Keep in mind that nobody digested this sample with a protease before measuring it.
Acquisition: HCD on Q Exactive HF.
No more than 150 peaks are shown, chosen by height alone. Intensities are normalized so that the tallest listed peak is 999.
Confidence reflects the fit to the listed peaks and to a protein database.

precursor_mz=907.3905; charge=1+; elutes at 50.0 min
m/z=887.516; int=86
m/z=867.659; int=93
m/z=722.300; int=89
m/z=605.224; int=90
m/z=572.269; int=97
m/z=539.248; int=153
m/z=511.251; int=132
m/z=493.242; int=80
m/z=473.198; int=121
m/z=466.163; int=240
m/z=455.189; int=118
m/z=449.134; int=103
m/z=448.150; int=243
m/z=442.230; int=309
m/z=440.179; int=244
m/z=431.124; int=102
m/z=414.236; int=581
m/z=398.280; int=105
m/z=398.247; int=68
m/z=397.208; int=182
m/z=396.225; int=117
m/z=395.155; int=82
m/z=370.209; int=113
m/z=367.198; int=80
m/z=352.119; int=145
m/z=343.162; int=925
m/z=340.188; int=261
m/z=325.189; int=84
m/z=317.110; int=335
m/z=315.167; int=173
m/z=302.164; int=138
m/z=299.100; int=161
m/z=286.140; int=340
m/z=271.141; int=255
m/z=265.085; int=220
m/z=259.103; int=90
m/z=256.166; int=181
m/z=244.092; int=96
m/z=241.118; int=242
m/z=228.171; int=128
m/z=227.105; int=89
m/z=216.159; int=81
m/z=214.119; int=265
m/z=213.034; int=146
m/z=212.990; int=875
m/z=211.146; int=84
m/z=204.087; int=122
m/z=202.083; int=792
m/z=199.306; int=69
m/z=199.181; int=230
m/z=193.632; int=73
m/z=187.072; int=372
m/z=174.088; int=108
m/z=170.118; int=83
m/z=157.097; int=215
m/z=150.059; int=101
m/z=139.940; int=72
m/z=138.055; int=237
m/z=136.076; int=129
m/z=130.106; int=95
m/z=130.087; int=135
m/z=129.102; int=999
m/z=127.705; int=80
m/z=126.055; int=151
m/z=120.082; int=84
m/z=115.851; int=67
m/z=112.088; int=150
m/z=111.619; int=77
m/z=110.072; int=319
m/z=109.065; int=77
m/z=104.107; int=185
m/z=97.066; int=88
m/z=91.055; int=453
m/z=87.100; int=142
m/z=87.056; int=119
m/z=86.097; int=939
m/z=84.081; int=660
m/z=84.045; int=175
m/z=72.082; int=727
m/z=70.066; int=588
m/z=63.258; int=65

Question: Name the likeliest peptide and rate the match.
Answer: GEVGVNSDM
Confidence: almost certain

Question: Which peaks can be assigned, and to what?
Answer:
| m/z | ion |
|---|---|
| 72.082 | imm(V) |
| 84.045 | imm(E-H2O) |
| 87.056 | imm(N) |
| 150.059 | y1 |
| 187.072 | b2 |
| 256.166 | internal-VGV |
| 265.085 | y2 |
| 271.141 | internal-GVN |
| 286.140 | b3 |
| 299.100 | internal-NSD-H2O |
| 315.167 | a4 |
| 317.110 | internal-NSD |
| 343.162 | b4 |
| 352.119 | y3 |
| 370.209 | internal-VGVN |
| 414.236 | a5 |
| 442.230 | b5 |
| 448.150 | y4-H2O |
| 449.134 | y4-NH3 |
| 466.163 | y4 |
| 539.248 | b6-NH3 |
| 605.224 | y6-NH3 |

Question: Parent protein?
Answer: Protein TASOR 2 (TASOR2, Q5VWN6), residues 1814 to 1822.

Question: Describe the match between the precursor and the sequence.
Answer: Referenced to the computed m/z of 907.3826, the error is +8.7 ppm.